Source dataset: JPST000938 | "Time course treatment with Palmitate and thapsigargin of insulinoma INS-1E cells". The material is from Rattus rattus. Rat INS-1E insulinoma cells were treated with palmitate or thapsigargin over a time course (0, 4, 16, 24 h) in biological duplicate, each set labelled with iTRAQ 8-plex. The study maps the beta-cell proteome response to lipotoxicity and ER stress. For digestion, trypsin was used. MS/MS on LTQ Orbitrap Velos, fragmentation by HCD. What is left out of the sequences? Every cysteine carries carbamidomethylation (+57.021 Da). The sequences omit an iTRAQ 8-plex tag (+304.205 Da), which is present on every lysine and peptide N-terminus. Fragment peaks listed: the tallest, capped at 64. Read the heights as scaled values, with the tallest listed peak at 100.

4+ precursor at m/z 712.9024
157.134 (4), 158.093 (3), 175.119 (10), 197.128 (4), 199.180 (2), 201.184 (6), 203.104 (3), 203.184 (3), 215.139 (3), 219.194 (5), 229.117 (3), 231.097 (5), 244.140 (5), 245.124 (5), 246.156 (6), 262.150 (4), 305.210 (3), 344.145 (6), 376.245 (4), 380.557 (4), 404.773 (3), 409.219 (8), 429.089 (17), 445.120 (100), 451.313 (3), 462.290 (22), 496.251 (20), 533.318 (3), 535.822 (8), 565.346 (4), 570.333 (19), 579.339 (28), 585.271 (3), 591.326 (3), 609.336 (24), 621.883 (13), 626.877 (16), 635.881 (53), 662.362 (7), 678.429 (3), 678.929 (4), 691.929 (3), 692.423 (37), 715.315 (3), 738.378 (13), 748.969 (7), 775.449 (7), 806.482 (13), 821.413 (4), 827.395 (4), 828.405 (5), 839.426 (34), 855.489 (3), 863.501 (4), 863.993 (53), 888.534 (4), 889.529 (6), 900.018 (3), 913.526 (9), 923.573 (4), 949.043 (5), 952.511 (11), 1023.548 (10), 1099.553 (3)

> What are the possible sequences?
{"AKDFSLILDDVAITELSFSR": "firm"}

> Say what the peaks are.
158.093 y1-NH3
175.119 y1
197.128 IT-H2O internal
203.104 TE-CO internal
215.139 IT internal
229.117 LD internal
231.097 TE internal
244.140 y2-H2O
245.124 y2-NH3
262.150 y2
305.210 cleaved tag
344.145 LDD internal
376.245 b1
404.773 b2 2+
409.219 y3
462.290 b3 2+
496.251 y4
535.822 b4 2+
570.333 b5-H2O 2+
579.339 b5 2+
591.326 y5-H2O
609.336 y5
626.877 b6-H2O 2+
635.881 b6 2+
692.423 b7 2+
738.378 y6
748.969 b8 2+
806.482 b9 2+
821.413 y7-H2O
839.426 y7
855.489 b10-NH3 2+
863.993 b10 2+
913.526 b11 2+
923.573 b3
949.043 b12 2+
952.511 y8
1023.548 y9

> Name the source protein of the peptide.
Prohibitin-2 (Phb2, Q5XIH7, Rattus norvegicus), residues 172 to 191.

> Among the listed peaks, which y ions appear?
y1, y2, y3, y4, y5, y6, y7, y8 and y9.

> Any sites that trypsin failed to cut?
Cleavage did not occur after K2; the total is 1.

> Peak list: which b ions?
b1, b2, b3, b4, b5, b6, b7, b8, b9, b10, b11 and b12.